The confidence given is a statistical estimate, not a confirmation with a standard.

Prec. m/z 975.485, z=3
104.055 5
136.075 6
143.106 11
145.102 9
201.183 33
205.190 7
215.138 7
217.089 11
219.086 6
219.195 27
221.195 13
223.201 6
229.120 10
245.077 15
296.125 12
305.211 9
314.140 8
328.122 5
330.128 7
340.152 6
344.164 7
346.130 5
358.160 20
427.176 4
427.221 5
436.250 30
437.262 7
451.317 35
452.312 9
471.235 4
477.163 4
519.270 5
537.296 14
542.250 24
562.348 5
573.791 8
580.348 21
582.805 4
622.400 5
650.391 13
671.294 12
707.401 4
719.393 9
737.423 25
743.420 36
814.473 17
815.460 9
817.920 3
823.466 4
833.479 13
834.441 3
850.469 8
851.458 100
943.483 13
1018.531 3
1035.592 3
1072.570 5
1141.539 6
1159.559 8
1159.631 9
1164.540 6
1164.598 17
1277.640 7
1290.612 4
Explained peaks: 104.055 imm M, 136.075 imm Y, 215.138 int. TL, 229.120 int. LD, 245.077 int. DE, 305.211 cleaved tag, 330.128 int. EEA, 340.152 int. ELD-H2O, 358.160 int. ELD, 436.250 b1+, 451.317 y1+, 477.163 int. MSEE, 537.296 b2+, 562.348 y2-H2O+, 622.400 a3+, 650.391 b3+, 719.393 b4-H2O+, 737.423 b4+, 743.420 y3+, 814.473 y4+, 823.466 a5+, 834.441 b5-NH3+, 851.458 b5+, 1018.531 b7-NH3+, 1159.559 y7+, 1164.598 b8+, 1290.612 y8+
Top candidate: [iTRAQ8plex]-MTLSNPSELDELMSEEAYEK[iTRAQ8plex] [99%]
Formula: C111[13C]14H202N28[15N]2O45S2; Theoretical neutral mass: 2923.4292 Da; Intensity explained: 54%; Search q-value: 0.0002; From protein: Glycine cleavage system H protein, mitochondrial (GCSH, P23434); Position in protein: 147-166; Residues the ladder does not order: P6-E8, L9-L12, S14-E16, Y18-E19

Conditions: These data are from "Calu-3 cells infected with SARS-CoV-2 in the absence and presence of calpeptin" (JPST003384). The biological source of the sample is Homo sapiens. Recorded for this sample: strain: Calu-3; material: cells. Digest: trypsin. For these measurements the instrument was TripleTOF 5600.